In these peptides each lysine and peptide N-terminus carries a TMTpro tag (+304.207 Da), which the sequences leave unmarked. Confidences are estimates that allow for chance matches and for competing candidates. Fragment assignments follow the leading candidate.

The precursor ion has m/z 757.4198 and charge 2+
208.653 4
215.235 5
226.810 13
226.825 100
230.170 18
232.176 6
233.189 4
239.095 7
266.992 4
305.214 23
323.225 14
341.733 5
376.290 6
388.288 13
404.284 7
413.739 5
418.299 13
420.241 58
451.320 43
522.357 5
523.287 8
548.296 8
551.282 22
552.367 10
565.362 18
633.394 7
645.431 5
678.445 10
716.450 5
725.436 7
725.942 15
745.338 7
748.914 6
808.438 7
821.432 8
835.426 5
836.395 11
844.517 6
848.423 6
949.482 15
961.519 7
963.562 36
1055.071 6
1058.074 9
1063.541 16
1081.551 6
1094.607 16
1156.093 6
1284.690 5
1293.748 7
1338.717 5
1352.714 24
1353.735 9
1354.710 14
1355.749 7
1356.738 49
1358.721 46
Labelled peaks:
305.214 cleaved tag
420.241 b1
451.320 y1
523.287 a2
551.282 b2
565.362 y2
678.445 y3
748.914 precursor-NH3(2+)
836.395 b5
949.482 b6
963.562 y6
1094.607 y7
What it could be:
1. DMPGMLNK (98%)
Modifications: only the fixed ones
Elemental formula: C53[13C]14H114N12[15N]4O18S2
Calculated monoisotopic mass: 1512.8290 Da
Precursor neutral mass: 1512.825 Da
Residues the ladder does not order: P3-M5

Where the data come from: For digestion, trypsin was used. The mass spectrometer was Orbitrap Fusion Lumos.